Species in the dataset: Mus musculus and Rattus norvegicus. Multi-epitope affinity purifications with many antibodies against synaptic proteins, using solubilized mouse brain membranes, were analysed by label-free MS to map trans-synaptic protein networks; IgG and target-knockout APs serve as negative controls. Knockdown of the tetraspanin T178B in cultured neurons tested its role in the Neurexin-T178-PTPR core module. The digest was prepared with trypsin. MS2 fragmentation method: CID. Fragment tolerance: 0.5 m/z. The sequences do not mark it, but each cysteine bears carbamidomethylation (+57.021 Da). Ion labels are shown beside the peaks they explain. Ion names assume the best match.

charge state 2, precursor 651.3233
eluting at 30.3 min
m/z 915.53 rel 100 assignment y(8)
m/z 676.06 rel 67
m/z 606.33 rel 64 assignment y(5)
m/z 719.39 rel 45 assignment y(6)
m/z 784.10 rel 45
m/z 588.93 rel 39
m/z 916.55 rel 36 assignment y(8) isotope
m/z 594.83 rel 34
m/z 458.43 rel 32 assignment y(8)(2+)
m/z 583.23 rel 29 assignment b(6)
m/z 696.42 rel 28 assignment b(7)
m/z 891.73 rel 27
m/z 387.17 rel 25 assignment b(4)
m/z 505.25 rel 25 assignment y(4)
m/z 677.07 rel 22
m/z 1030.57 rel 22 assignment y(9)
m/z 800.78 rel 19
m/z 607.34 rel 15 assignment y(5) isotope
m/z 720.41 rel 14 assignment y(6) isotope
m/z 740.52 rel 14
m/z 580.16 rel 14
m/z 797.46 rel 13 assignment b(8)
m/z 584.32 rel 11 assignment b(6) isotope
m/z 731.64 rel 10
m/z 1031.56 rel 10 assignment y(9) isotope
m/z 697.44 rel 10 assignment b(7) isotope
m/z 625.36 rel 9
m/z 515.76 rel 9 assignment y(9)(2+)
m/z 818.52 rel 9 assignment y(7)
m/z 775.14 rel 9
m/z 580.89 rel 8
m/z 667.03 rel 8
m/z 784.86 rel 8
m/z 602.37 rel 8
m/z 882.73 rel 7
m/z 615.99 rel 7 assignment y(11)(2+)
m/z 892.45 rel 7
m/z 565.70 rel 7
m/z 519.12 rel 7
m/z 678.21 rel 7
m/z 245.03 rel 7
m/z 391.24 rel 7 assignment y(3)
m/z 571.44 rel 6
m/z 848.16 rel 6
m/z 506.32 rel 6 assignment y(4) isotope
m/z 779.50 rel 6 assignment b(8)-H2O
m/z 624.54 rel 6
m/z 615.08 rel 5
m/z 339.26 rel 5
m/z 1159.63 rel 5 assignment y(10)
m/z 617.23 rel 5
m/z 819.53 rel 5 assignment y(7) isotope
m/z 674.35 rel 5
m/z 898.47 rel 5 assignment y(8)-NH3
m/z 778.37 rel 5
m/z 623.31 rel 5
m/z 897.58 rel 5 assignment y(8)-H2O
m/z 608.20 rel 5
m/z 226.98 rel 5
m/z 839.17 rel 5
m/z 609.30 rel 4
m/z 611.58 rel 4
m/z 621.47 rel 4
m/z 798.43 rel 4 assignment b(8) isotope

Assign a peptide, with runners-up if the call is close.
AAEDPVLTNSER
Reliability: high, 99%

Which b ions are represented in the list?
b4, b6, b7 and b8.

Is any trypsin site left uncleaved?
Missed cleavages: none.